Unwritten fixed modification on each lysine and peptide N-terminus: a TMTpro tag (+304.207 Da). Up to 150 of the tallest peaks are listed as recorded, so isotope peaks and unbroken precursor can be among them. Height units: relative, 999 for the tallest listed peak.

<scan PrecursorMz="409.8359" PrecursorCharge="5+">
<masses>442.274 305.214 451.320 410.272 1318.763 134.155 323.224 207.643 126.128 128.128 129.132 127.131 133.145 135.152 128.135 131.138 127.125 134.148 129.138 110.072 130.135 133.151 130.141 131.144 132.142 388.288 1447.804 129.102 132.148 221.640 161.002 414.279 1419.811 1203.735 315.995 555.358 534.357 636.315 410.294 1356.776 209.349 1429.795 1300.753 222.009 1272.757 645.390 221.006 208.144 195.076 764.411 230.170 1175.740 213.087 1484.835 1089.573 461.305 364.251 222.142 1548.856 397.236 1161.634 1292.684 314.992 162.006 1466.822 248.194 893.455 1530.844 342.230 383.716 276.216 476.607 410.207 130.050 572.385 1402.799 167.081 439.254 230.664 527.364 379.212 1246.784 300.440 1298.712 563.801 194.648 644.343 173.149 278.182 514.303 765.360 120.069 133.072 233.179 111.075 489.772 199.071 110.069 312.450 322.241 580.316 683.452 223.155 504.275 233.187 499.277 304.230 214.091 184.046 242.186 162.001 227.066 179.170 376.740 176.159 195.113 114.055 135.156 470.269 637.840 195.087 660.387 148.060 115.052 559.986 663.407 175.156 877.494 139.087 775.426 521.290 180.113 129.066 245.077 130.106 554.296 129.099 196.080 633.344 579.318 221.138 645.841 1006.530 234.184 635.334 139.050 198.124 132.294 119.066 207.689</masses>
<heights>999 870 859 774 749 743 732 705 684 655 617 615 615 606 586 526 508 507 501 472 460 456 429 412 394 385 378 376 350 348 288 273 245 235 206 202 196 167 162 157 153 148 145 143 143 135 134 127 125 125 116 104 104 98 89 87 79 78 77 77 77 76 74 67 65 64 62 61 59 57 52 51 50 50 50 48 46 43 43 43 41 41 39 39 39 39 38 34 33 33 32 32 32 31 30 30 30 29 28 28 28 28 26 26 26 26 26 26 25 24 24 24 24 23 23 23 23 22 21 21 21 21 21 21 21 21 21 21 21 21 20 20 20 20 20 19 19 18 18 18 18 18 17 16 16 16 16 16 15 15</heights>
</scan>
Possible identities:
1. HLKSEDEM(ox)K	very likely
Modifications: oxidation on M8 | Chemical formula: C70[13C]21H152N16[15N]6O27S | Precursor mass error: -0.7 ppm | Intensity explained: 66% | Bond coverage: 6 of 8 | Protein's organism: Homo sapiens | Stretches of unproven order: K3-E5
Explained peaks: imm. H 110.07 | imm. H M+1 111.08 | reporter ion 126.13 | reporter ion 127.13 | reporter ion 127.13 | reporter ion 128.13 | reporter ion 128.14 | reporter ion 129.13 | reporter ion 129.14 | reporter ion 130.14 | reporter ion 130.14 | reporter ion 131.14 | reporter ion 131.14 | reporter ion 132.14 | reporter ion 132.15 | reporter ion 133.15 | reporter ion 133.15 | reporter ion 134.15 | reporter ion 134.16 | reporter ion 135.15 | reporter ion 135.16 | b1^2 221.64 | b1^2 M+1 222.14 | b2^2 278.18 | whole tag 305.21 | a1 414.28 | b1 442.27 | y1 451.32 | a2 527.36 | y2-CH4SO 534.36 | b2 555.36 | KSED internal 764.41 | a5 1175.74 | b5 1203.74 | b6-H2O 1300.75 | b6 1318.76 | a7 1419.81 | b7-H2O 1429.80 | b7 1447.80 | b8-CH4SO 1530.84

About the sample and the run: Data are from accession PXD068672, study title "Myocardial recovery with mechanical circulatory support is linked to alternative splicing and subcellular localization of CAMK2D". Sample source (organism): Homo sapiens. SP3 digestion with Lys-C/trypsin, serial TiO2 then Fe-NTA phosphopeptide enrichment, TMTpro labelling, high-pH reversed-phase fractionation into 12 fractions, nanoLC C18 on Q Exactive HF-X, MS2 by HCD. Digestion enzyme: trypsin. Mass spectrometer: Q Exactive HF-X. The peak lists were processed by MaxQuant, which moves fragments of known charge to their 1+ m/z.